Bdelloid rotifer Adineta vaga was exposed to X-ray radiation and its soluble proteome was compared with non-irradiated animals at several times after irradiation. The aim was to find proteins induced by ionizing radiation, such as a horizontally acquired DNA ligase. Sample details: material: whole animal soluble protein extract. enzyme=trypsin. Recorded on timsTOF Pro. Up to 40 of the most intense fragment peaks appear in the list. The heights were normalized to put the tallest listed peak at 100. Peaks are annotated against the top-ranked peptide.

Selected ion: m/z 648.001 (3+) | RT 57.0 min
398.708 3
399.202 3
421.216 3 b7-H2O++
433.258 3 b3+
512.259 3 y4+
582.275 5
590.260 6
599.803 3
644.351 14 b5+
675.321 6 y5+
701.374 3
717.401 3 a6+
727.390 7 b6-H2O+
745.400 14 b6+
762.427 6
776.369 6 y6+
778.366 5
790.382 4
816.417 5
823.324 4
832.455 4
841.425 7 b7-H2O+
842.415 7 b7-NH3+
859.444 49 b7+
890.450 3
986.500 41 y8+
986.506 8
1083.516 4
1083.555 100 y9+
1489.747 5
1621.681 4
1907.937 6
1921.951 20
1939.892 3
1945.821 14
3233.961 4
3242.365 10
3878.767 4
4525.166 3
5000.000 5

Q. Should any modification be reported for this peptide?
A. None to report.

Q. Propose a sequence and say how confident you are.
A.
  IRYPNTNPPITYSMFK - almost certain, 99%

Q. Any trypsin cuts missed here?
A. 1 missed: after R2.

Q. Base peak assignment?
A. Identity of m/z 1083.555: y9+ - the last 9 residues (PPITYSMFK), charge 1+.

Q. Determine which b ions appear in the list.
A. b3, b5, b6 and b7.